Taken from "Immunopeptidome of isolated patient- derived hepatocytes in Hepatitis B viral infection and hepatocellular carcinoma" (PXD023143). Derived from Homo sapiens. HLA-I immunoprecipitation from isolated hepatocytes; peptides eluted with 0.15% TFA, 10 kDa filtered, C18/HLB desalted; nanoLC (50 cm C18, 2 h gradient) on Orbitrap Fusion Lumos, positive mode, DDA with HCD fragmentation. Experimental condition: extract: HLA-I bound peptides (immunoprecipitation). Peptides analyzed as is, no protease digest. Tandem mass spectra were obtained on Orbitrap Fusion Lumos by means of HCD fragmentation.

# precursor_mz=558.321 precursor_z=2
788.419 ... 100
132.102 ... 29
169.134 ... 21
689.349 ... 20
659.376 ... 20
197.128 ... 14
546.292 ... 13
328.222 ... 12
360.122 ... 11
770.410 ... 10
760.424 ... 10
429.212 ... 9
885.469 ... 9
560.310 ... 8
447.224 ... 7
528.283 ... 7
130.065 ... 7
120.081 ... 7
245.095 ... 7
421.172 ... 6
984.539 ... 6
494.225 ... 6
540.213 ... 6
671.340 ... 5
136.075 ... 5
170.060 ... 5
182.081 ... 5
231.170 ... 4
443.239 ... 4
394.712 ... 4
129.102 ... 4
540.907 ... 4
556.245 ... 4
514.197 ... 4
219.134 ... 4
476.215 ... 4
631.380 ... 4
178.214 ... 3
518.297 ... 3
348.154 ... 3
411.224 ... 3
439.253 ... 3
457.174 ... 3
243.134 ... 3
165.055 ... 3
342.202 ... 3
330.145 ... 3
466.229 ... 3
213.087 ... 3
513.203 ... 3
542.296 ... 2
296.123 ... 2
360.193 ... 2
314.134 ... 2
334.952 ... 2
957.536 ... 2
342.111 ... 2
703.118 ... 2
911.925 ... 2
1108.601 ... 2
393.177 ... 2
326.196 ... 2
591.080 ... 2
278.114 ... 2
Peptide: VPYSVLEPVL
Reliability: 95%
PTMs: none; Chemical formula: C54H86N10O15; Matched intensity: 70%; Bonds covered: 8 of 9; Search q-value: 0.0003; Organism: Homo sapiens; Stretches of unproven order: V1-P2
Marked peaks:
y1	132.102
immonium Y	136.075
a2	169.134
b2	197.128
y2	231.170
internal LE	243.134
y3	328.222
internal PYS-H2O	330.145
internal VLE	342.202
internal PYS	348.154
b3	360.193
b4-H2O	429.212
y4-H2O	439.253
b4	447.224
a5	518.297
b5-H2O	528.283
b5	546.292
internal PYSVL	560.310
a6	631.380
b6	659.376
internal PYSVLE	689.349
a7	760.424
b7-H2O	770.410
b7	788.419
b8	885.469
b9	984.539